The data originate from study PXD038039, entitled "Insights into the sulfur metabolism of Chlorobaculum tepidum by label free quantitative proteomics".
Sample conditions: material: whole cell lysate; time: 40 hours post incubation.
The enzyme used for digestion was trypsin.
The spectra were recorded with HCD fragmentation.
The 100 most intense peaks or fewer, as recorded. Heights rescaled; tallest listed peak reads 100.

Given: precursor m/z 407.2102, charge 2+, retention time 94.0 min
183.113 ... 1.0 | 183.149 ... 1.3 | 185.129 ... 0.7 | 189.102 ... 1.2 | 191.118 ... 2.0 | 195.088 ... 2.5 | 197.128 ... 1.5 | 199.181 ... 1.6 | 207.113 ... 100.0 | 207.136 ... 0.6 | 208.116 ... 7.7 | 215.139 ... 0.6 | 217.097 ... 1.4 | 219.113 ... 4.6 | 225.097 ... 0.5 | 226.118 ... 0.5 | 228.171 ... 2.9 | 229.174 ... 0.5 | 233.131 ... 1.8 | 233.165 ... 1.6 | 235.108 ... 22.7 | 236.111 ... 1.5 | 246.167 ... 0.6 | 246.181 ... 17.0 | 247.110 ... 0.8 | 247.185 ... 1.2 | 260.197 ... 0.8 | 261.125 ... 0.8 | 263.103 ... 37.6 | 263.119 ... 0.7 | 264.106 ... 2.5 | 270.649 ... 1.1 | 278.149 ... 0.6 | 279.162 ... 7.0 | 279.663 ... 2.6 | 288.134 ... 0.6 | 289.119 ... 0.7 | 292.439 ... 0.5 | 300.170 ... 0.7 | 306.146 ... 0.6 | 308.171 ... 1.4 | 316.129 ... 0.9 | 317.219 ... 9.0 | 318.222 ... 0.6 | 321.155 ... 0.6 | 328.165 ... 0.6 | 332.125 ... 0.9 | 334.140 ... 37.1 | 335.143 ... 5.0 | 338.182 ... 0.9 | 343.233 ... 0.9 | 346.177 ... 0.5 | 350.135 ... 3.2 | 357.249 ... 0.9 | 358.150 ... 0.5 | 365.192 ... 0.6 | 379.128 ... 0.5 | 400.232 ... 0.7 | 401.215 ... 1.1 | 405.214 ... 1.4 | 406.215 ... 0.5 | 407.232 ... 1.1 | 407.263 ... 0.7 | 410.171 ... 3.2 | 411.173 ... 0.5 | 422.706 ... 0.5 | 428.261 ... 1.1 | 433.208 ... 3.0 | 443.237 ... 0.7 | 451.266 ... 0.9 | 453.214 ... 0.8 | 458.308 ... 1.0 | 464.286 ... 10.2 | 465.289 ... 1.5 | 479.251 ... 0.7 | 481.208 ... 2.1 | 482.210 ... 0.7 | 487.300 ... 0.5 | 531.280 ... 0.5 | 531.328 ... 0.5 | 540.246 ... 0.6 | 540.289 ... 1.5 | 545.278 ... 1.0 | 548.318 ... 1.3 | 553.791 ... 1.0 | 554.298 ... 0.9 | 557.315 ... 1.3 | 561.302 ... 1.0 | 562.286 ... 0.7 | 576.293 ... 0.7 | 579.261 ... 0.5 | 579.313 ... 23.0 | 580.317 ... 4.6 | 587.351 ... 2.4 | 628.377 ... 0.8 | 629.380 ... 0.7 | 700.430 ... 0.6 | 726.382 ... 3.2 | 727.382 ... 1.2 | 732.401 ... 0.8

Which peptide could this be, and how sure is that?
SFDFAVK (prob. 0.99)

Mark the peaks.
y2 = 246.181, y3 = 317.219, y4 = 464.286, y5 = 579.313, y6 = 726.382, b2 = 235.108, b3 = 350.135, y2-H2O = 228.171, y5-H2O = 561.302, y5-NH3 = 562.286, b2-H2O = 217.097, b3-H2O = 332.125, a2 = 207.113, internal-FA-CO = 191.118, internal-FA = 219.113, internal-FD = 263.103, internal-DFA = 334.140, internal-FDF = 410.171, internal-DFAV = 433.208, internal-FDFA = 481.208, a2 isotope = 208.116, y2-H2O isotope = 229.174, b2 isotope = 236.111, y2 isotope = 247.185, internal-FD isotope = 264.106, y3 isotope = 318.222, internal-DFA isotope = 335.143, internal-FDF isotope = 411.173, y4 isotope = 465.289, internal-FDFA isotope = 482.210, y5 isotope = 580.317, y6 isotope = 727.382

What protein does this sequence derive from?
Chlorosome envelope protein D (csmD, H2VFJ4), residues 12 to 18.

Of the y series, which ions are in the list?
y2, y3, y4, y5 and y6.

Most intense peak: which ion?
m/z 207.113 represents a2, namely the first 2 residues (SF), charge 1+, minus CO.

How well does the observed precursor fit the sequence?
Theoretical m/z 407.2107; mass error -1.2 ppm.